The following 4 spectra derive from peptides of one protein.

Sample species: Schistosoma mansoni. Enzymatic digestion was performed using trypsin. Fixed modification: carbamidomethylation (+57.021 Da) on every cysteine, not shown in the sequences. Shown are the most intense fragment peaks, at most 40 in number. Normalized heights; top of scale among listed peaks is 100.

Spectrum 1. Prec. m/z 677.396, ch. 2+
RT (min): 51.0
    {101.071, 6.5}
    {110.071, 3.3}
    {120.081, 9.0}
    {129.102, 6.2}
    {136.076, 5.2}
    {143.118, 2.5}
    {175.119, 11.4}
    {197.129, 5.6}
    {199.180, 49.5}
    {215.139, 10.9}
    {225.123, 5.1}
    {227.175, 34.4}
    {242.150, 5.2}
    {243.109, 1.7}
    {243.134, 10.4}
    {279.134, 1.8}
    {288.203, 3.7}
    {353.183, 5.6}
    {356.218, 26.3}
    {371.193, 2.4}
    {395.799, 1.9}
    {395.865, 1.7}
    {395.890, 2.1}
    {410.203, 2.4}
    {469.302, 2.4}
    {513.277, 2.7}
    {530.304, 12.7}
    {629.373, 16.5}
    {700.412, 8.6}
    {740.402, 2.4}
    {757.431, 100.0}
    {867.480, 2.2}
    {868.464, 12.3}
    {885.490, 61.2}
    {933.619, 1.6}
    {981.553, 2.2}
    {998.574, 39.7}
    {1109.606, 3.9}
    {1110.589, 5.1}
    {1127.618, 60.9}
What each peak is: imm(Q) (101.071), y(1) (175.119), a(2) (199.180), int(IE-CO) (215.139), int(IE-H2O) (225.123), b(2) (227.175), int(LQ) (242.150), int(NQ) (243.109), int(IE) (243.134), y(2) (288.203), int(ELQ-H2O) (353.183), b(3) (356.218), int(ELQ) (371.193), b(4) (469.302), y(4)-NH3 (513.277), y(4) (530.304), y(5) (629.373), y(6) (700.412), y(7)-NH3 (740.402), y(7) (757.431), y(8)-NH3 (868.464), y(8) (885.490), y(9)-NH3 (981.553), y(9) (998.574), y(10)-H2O (1109.606), y(10)-NH3 (1110.589), y(10) (1127.618)
Top candidate: IIELQGAVNQLR
Match confidence: 99%

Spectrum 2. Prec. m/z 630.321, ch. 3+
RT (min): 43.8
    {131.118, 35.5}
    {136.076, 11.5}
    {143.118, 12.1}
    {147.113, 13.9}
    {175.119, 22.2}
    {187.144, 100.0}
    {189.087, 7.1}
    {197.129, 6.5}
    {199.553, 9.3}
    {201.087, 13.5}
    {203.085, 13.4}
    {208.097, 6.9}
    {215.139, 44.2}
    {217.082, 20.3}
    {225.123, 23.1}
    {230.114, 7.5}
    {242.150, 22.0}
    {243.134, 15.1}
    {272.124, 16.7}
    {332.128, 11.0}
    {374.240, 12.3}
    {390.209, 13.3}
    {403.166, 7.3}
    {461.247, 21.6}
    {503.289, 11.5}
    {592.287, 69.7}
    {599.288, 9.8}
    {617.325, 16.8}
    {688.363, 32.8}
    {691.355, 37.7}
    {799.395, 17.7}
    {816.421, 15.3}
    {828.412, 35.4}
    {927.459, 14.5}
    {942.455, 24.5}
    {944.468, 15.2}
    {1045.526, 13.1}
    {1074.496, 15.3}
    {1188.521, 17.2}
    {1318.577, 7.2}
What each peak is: y(1) (147.113), a(2) (187.144), b(2)-H2O (197.129), b(2) (215.139), int(AEA) (272.124), int(MAE) (332.128), y(3) (374.240), int(MAEA) (403.166), b(6)-H2O (599.288), y(5) (617.325), y(6) (688.363), y(7)-NH3 (799.395), y(7) (816.421), b(9)-H2O (927.459), y(9) (1045.526)
Top candidate: TLMAEAVQTQQANENLK
Match confidence: 99%
Likely also present: LQSELEDMNHVMASQR, charge 3, m/z 629.96; its peaks: y(1) (175.119), b(2) (242.150), y(3) (390.209), y(4) (461.247), y(5) (592.287), y(6) (691.355), y(7) (828.412), y(8) (942.455), y(10) (1188.521)

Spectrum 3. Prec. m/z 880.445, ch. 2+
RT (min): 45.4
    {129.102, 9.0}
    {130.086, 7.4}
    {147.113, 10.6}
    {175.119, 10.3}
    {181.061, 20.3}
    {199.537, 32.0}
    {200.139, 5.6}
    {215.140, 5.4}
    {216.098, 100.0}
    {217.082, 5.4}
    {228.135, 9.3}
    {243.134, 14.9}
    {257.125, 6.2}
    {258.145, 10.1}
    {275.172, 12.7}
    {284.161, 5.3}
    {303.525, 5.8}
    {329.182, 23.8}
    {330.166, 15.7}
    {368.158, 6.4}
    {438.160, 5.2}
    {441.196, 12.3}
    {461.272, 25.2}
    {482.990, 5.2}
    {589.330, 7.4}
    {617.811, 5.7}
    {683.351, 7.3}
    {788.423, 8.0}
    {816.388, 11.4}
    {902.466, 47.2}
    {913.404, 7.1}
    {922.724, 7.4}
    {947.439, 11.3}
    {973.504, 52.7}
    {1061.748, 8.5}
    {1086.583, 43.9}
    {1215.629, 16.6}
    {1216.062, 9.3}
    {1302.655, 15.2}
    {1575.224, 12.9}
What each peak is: y(1)-H2O (129.102), y(1)-NH3 (130.086), y(1) (147.113), int(VQ-CO) (200.139), int(LE-CO) (215.140), b(2) (216.098), int(ES) (217.082), int(VQ) (228.135), int(LE) (243.134), int(QQ) (257.125), y(2)-NH3 (258.145), y(2) (275.172), b(3) (329.182), int(LES) (330.166), b(4)-NH3 (441.196), y(4) (461.272), y(5) (589.330), y(7) (788.423), y(8) (902.466), y(9) (973.504), y(10) (1086.583), y(11) (1215.629), y(12) (1302.655)
Top candidate: SQLESELANAQQSVQK
Match confidence: 99%

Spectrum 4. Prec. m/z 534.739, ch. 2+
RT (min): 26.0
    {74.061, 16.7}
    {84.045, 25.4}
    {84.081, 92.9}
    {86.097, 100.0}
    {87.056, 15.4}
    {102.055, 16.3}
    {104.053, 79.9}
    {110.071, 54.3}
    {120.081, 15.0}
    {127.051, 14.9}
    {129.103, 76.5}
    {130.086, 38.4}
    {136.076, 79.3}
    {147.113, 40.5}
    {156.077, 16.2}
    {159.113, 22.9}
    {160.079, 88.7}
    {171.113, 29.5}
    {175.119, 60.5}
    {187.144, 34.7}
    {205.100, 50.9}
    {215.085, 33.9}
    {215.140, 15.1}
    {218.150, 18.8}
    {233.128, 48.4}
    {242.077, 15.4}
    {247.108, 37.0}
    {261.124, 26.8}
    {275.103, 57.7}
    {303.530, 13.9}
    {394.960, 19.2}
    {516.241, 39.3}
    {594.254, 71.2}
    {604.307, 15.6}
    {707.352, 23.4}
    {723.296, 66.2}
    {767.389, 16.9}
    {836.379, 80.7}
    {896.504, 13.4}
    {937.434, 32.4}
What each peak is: imm(T) (74.061), imm(E-H2O) (84.045), imm(K-NH3) (84.081), imm(L/I) (86.097), imm(E) (102.055), imm(M) (104.053), y(1)-H2O (129.103), y(1)-NH3 (130.086), y(1) (147.113), a(2) (205.100), b(2)-H2O (215.085), y(2) (218.150), y(5) (594.254), y(6) (723.296), y(7) (836.379), y(8) (937.434)
Top candidate: MTLESCEAK
Match confidence: 99%

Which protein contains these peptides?
Ribosome-binding protein 1 (Ribosome receptor protein) (MRRp), putative (A0A3Q0KSW7).

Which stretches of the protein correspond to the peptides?
MTLESCEAK (87-95), IIELQGAVNQLR (451-462), TLMAEAVQTQQANENLK (638-654), SQLESELANAQQSVQK (655-670).

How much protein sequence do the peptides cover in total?
7% (54 of 762 residues).